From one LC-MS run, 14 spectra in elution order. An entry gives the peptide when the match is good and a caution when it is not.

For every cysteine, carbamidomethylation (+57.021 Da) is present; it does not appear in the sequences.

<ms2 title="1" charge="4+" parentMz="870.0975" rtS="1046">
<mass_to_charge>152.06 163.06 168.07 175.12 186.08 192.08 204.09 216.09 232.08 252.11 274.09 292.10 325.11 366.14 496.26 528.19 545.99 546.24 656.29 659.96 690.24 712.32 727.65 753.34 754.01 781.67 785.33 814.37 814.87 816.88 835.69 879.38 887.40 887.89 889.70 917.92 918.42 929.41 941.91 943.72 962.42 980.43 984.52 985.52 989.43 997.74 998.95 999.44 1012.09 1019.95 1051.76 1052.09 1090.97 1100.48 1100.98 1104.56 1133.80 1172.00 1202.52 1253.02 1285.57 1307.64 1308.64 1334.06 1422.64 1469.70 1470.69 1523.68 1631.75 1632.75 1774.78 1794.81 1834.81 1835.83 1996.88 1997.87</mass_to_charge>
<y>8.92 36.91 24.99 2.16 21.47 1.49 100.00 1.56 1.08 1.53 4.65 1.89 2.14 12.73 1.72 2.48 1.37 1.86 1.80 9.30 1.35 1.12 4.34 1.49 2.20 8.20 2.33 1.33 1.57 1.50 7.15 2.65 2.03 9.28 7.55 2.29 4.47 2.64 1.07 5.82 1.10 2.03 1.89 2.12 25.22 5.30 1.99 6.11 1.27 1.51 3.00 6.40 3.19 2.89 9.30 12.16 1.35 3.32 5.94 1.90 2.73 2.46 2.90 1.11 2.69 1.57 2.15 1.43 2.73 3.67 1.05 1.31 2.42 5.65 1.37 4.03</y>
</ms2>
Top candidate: NHTHGACLVECPSHR plus an N-glycan near 1703 Da; its composition is open [probable, 90%]
Marked peaks:
204.09  HexNAc
989.43  Y1²⁺
168.07  HexNAc-2H2O
186.08  HexNAc-H2O
366.14  HexHexNAc
659.96  Y1³⁺
887.89  Y0²⁺
781.67  Y3³⁺
889.70  Y5³⁺
835.69  Y4³⁺
727.65  Y2³⁺
1172.00  Y3²⁺
1090.97  Y2²⁺
1285.57  y11
1422.64  y12
528.19  Hex2HexNAc
785.33  y6
175.12  y1
1253.02  Y4²⁺
546.24  Y2⁴⁺ isotope
656.29  y5
496.26  y4
252.11  b2
753.34  y13-H2O²⁺
1523.68  y13
545.99  Y2⁴⁺
1334.06  Y5²⁺
1774.78  Y0

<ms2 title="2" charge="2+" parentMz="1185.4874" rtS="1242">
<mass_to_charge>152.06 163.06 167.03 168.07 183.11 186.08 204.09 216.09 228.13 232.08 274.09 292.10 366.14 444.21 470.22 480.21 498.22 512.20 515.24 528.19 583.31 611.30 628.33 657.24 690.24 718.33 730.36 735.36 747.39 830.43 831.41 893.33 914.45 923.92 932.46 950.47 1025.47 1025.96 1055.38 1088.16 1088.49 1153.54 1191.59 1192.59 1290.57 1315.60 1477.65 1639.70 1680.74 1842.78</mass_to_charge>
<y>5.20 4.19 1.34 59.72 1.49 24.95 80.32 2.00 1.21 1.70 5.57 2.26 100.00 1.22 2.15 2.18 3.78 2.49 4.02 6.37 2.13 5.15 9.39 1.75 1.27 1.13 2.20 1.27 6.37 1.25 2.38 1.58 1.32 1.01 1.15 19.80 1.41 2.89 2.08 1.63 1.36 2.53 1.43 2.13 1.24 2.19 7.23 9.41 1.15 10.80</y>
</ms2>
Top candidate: unidentified

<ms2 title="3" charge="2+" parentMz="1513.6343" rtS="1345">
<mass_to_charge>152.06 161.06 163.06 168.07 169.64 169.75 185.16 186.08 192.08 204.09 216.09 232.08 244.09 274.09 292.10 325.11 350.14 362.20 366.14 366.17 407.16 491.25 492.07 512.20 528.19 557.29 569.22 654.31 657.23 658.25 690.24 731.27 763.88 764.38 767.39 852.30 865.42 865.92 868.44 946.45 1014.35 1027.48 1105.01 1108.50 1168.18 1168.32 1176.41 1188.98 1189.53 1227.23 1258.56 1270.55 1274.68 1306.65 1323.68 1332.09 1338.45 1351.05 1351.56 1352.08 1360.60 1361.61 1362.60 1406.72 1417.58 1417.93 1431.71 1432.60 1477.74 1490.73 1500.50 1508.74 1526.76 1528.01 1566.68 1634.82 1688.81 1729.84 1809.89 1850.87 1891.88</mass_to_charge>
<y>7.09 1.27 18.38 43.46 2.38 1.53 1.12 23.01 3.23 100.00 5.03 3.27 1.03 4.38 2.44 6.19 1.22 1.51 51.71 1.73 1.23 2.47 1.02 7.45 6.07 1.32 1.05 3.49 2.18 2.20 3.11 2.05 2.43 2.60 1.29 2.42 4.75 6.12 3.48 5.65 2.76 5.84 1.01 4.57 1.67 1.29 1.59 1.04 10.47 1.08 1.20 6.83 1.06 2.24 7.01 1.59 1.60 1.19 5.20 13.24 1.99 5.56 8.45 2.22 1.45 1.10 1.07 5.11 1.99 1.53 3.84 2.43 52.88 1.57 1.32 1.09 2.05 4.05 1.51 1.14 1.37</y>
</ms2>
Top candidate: IVNETLYENTK with an N-glycan of about 1703 Da, composition not settled [probable, 90%]
Marked peaks:
204.09  HexNAc
1526.76  Y1
366.14  HexHexNAc
168.07  HexNAc-2H2O
186.08  HexNAc-H2O
1323.68  Y0
865.92  Y2²⁺ isotope
528.19  Hex2HexNAc
1027.48  Y4²⁺
946.45  Y3²⁺
865.42  Y2²⁺
1108.50  Y5²⁺
1729.84  Y2
654.31  y5
868.44  y7
764.38  Y1²⁺ isotope
491.25  y4
763.88  Y1²⁺
362.20  y3
1891.88  Y3
557.29  b5
767.39  y6
185.16  a2
244.09  internal-NE

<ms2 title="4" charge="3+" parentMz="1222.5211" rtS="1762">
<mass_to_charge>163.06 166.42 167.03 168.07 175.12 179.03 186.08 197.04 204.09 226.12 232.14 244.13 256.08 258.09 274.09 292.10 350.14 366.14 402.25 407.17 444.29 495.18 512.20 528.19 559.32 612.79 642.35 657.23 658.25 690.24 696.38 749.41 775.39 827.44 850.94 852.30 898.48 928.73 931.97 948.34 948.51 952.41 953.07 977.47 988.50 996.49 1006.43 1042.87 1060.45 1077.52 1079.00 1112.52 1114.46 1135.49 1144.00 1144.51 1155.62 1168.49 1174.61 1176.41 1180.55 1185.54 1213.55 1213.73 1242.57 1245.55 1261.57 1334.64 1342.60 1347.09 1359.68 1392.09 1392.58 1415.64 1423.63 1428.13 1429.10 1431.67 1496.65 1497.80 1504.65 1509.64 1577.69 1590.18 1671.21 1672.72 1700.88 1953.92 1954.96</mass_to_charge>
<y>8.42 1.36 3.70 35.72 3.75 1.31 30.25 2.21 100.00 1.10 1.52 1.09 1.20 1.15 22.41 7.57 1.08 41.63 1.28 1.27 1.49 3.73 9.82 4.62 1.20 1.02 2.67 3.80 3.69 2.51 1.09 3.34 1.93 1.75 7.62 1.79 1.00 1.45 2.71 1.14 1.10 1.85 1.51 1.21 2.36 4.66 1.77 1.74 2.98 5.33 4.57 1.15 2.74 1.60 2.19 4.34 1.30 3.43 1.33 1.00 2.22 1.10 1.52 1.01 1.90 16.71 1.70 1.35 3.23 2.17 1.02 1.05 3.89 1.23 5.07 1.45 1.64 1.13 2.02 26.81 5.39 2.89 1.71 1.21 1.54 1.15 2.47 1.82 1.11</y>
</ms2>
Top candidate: YQTLNCSVNVNCVNIR carrying about 1712 Da of N-glycan of unsettled composition [probable, 90%]
Marked peaks:
204.09  HexNAc
366.14  HexHexNAc
168.07  HexNAc-2H2O
186.08  HexNAc-H2O
512.20  HexHexNAcFuc
1423.63  Y5²⁺
528.19  Hex2HexNAc
1079.00  Y1²⁺
175.12  y1
1342.60  Y4²⁺
988.50  y8
1180.55  Y2²⁺
775.39  y6
1953.92  Y0
1261.57  Y3²⁺
1334.64  y11
1174.61  y10
402.25  y3
977.47  Y0²⁺
1431.67  y12-NH3

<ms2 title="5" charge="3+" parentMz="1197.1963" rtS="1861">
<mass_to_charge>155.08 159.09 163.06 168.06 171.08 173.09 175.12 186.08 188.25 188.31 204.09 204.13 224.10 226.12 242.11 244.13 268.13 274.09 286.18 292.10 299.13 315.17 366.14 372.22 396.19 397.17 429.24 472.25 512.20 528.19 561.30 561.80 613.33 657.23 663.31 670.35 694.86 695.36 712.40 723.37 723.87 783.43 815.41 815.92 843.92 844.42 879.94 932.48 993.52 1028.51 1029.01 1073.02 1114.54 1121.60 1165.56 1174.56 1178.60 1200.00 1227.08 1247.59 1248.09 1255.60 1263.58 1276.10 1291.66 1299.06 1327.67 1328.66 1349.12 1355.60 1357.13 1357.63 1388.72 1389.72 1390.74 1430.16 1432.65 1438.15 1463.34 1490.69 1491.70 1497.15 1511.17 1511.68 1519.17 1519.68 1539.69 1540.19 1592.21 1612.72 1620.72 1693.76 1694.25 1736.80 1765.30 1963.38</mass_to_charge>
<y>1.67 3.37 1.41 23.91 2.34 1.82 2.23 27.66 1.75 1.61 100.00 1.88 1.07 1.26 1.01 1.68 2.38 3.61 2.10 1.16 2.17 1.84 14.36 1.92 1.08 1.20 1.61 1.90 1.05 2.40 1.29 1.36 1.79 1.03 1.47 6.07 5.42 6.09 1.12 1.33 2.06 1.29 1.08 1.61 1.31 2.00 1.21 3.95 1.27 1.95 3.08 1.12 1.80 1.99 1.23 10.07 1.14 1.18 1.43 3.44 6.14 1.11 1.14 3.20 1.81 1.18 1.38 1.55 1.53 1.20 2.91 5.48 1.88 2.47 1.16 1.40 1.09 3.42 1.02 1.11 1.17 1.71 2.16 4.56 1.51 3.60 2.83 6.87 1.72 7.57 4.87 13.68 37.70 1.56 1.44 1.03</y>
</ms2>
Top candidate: TALWVATDHNMDNTSTVLR with an N-glycan of about 1445 Da, composition not settled [probable, 90%]
Marked peaks:
204.09  HexNAc
186.08  HexNAc-H2O
168.06  HexNAc-2H2O
366.14  HexHexNAc
1174.56  Y1²⁺
1248.09  Y1+Fuc²⁺ isotope
1357.63  Y3²⁺ isotope
1519.68  Y5²⁺ isotope
1247.59  Y1+Fuc²⁺
1438.15  Y4²⁺
159.09  imm W
1276.10  Y2²⁺
1357.13  Y3²⁺
528.19  Hex2HexNAc
175.12  y1
286.18  b3
472.25  b4
173.09  b2
155.08  b2-H2O
1349.12  Y2+Fuc²⁺
1519.17  Y5²⁺
1355.60  b12
1073.02  Y0²⁺
512.20  HexHexNAcFuc

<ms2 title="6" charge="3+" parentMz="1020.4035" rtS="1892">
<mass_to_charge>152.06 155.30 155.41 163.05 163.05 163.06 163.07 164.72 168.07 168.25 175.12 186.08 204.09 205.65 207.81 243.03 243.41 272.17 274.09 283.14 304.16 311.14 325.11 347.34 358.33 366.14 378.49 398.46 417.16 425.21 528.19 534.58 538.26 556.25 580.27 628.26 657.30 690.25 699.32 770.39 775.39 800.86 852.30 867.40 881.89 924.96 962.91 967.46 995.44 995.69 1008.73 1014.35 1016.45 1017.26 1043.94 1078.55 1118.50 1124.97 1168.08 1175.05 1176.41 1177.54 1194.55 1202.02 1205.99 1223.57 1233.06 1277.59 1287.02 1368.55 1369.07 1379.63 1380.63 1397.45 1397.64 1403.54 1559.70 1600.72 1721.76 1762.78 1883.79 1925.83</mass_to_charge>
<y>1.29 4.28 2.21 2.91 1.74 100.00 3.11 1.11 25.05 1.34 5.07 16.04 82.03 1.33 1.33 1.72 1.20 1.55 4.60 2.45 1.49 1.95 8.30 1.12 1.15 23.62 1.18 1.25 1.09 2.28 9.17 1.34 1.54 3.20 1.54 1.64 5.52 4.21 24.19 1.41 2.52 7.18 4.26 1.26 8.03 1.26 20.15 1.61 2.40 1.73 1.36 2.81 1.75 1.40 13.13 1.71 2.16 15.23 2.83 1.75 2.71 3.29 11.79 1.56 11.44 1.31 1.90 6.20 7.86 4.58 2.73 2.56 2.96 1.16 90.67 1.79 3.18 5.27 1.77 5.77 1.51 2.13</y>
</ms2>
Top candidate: YFN(HexNAc2Hex9)LTMSYR [probable, 90%]
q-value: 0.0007
Order not shown by the fragments: Y1-F2, S7-Y8
Marked peaks:
1397.64  Y1
204.09  HexNAc
168.07  HexNAc-2H2O
699.32  Y1²⁺
366.14  HexHexNAc
962.91  Y4²⁺
186.08  HexNAc-H2O
1043.94  Y5²⁺
1194.55  Y0
528.19  Hex2HexNAc
881.89  Y3²⁺
800.86  Y2²⁺
1762.78  Y3
657.30  y5
1600.72  Y2
175.12  y1
556.25  y4
283.14  a2
425.21  y3
311.14  b2
538.26  b4
770.39  y6
867.40  y7-NH3

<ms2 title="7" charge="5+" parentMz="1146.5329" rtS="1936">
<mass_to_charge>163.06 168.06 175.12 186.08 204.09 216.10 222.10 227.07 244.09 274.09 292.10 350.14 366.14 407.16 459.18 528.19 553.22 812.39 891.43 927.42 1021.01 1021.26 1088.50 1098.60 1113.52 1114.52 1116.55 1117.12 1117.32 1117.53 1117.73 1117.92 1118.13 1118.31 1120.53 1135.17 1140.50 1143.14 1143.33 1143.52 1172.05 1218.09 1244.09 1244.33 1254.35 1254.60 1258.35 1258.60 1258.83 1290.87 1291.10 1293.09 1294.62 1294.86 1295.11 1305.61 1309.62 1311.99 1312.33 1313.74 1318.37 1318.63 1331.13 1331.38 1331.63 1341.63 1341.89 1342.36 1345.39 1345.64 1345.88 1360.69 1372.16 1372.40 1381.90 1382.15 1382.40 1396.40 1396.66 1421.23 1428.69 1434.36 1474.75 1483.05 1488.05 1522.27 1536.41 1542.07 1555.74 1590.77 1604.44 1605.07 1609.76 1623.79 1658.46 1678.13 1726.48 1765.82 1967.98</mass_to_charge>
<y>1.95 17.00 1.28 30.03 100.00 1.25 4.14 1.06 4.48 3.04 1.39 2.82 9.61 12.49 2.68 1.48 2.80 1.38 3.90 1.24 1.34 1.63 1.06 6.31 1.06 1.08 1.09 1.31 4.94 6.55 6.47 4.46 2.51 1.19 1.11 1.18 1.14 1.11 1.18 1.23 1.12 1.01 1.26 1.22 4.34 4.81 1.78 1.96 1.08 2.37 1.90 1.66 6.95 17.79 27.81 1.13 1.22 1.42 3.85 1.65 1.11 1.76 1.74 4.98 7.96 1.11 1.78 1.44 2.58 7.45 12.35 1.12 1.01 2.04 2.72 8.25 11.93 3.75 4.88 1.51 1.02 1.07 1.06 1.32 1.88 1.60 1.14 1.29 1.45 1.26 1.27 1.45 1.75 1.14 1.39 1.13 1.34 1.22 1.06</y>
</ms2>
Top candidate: no confident match

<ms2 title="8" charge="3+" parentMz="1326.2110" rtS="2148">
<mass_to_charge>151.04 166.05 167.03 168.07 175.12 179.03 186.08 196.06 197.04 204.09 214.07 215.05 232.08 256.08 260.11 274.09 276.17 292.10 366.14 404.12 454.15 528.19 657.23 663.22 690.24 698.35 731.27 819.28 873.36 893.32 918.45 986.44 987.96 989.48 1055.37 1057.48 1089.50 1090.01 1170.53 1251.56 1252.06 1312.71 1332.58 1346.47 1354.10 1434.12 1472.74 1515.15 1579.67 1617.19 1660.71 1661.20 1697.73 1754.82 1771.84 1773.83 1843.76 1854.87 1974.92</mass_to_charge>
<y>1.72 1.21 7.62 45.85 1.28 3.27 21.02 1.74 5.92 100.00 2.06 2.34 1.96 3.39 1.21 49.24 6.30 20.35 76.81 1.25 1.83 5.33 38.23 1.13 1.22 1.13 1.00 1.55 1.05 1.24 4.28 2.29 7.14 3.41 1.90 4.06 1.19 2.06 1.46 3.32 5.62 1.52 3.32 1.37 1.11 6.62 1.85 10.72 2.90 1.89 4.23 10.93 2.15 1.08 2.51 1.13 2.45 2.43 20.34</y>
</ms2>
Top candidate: VCQDCPLLAPLN(HexNAc4Hex5NeuAc2)DTR [probable, 90%]
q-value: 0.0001
Order not shown by the fragments: V1-C2, Q3-C5, P6-L7, P10-D13
Marked peaks:
204.09  HexNAc
366.14  HexHexNAc
274.09  NeuAc-H2O
168.07  HexNAc-2H2O
657.23  HexHexNAcNeuAc
186.08  HexNAc-H2O
292.10  NeuAc
1974.92  Y1
987.96  Y1²⁺
276.17  y2
1252.06  Y4²⁺ isotope
528.19  Hex2HexNAc
1057.48  b9
1332.58  Y5²⁺
1251.56  Y4²⁺
1771.84  Y0
986.44  b8
1090.01  Y2²⁺ isotope
1170.53  Y3²⁺
175.12  y1
404.12  internal-CQD
260.11  b2
1089.50  Y2²⁺
698.35  y6-NH3
663.22  b5
873.36  b7

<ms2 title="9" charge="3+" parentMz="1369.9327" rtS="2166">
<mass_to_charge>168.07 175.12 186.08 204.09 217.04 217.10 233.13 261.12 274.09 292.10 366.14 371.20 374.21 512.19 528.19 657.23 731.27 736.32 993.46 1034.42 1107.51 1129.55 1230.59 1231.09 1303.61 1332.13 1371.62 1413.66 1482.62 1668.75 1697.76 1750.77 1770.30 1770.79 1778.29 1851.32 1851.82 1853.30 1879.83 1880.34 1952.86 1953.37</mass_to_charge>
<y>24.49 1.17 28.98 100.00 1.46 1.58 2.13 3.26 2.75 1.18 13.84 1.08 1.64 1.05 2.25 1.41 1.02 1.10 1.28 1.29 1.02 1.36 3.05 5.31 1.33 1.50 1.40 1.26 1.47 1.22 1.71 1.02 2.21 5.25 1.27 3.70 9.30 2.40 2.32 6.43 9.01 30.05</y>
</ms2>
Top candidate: VFPYISVMVNNGSLSYDHSK with an N-glycan of about 1851 Da, composition not settled [probable, 90%]
Marked peaks:
204.09  HexNAc
186.08  HexNAc-H2O
168.07  HexNAc-2H2O
366.14  HexHexNAc
1231.09  Y1²⁺ isotope
261.12  internal-PY
1230.59  Y1²⁺
528.19  Hex2HexNAc
233.13  internal-PY-CO
374.21  internal-PYI
1332.13  Y2²⁺
1303.61  y12-NH3
993.46  y9
736.32  y6
371.20  y3
512.19  HexHexNAcFuc
1107.51  y10

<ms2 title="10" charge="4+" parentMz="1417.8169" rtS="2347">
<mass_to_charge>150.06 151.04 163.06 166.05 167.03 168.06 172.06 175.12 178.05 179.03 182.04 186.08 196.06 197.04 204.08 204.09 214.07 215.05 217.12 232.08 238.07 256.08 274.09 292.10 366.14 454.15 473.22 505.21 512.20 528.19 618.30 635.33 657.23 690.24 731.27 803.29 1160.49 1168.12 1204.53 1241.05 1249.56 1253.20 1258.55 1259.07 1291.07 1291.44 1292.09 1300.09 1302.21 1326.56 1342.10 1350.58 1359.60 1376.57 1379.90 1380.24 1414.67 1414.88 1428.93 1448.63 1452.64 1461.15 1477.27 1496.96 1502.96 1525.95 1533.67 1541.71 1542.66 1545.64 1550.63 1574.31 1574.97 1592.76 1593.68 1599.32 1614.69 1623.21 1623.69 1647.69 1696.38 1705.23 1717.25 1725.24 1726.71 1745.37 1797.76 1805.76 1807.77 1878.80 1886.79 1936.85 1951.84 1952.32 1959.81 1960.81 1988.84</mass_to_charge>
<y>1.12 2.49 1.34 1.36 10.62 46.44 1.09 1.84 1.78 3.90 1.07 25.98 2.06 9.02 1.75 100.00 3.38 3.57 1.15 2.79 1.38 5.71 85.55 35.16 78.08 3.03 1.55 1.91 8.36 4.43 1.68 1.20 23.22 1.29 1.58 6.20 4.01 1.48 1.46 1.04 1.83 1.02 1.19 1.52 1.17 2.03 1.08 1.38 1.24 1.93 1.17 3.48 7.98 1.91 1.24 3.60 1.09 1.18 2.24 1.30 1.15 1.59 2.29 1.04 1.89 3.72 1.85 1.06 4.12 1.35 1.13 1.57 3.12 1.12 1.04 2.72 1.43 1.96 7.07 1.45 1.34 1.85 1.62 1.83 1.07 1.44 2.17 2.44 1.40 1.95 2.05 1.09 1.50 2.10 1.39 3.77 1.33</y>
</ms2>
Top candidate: QQQHLFGSNVTDCSGNFCLFR plus an N-glycan near 3153 Da; its composition is open [probable, 90%]
Marked peaks:
204.09  HexNAc
274.09  NeuAc-H2O
366.14  HexHexNAc
168.06  HexNAc-2H2O
292.10  NeuAc
186.08  HexNAc-H2O
657.23  HexHexNAcNeuAc
512.20  HexHexNAcFuc
1359.60  Y1²⁺
528.19  Hex2HexNAc
1160.49  y9
1623.21  Y4²⁺
1376.57  y11
505.21  b4-NH3
175.12  y1
618.30  b5-NH3
1461.15  Y2²⁺
635.33  b5

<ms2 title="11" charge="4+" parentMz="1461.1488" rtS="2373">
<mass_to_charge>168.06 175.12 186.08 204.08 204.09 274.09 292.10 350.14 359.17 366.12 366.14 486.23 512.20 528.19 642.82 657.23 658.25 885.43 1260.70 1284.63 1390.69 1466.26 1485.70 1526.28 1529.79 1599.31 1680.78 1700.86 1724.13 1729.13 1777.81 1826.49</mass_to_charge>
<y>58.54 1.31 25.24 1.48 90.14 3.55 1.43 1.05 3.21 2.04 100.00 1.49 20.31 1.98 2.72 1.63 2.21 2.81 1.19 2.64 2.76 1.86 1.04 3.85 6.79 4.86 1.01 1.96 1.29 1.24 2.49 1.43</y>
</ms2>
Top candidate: unidentified

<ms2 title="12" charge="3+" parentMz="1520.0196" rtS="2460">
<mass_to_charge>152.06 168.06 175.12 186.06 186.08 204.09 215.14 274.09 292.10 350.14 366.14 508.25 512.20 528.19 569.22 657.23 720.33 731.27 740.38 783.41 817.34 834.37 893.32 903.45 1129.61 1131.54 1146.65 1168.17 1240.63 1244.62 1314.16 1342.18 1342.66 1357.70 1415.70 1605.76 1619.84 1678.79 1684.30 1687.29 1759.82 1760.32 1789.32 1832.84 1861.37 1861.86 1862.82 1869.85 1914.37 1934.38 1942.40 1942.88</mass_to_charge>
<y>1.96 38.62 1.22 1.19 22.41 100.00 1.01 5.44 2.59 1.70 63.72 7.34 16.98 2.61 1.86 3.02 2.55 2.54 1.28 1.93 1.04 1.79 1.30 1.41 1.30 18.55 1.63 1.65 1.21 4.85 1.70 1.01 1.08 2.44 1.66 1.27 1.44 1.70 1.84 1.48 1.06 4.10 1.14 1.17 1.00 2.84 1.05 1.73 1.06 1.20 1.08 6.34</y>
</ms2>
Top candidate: unknown

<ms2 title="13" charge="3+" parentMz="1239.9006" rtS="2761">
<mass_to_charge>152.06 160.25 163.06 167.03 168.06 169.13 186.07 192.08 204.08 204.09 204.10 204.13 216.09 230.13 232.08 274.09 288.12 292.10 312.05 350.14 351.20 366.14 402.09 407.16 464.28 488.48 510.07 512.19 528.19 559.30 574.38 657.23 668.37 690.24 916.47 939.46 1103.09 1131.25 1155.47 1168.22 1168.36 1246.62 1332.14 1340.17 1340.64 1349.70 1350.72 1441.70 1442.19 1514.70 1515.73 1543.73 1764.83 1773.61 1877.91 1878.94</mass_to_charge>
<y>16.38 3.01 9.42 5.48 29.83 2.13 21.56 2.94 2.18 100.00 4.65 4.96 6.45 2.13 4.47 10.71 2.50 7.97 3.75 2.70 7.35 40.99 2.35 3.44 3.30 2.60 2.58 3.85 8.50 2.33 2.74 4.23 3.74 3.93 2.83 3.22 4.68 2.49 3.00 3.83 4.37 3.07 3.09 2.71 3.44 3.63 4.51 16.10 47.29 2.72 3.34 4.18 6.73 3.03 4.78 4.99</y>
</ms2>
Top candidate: not identified

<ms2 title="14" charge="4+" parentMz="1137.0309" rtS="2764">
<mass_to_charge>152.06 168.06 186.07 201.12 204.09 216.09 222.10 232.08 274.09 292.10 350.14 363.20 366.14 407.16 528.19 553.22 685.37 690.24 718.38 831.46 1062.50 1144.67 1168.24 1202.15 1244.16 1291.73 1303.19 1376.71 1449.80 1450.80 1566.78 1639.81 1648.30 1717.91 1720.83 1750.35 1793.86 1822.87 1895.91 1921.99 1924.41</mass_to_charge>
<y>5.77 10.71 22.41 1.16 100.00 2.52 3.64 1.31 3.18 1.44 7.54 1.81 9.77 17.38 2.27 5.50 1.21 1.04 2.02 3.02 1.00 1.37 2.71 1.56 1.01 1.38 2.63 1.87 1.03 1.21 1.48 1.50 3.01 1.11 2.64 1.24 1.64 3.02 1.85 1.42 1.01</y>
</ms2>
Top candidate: LSLLEEPGNGTFTVILNQLTSR, glycosylated (about 2143 Da of glycan, composition uncertain) [probable, 90%]
Marked peaks:
204.09  HexNAc
186.07  HexNAc-H2O
168.06  HexNAc-2H2O
366.14  HexHexNAc
831.46  y7
1303.19  Y1²⁺
528.19  Hex2HexNAc
718.38  y6
363.20  y3
1566.78  Y4²⁺
1291.73  y11
1144.67  y10
1450.80  y13 isotope
685.37  b6
201.12  b2
1717.91  y16
1449.80  y13

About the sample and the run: The peptides come from proteins digested with trypsin. Precursors were fragmented using HCD.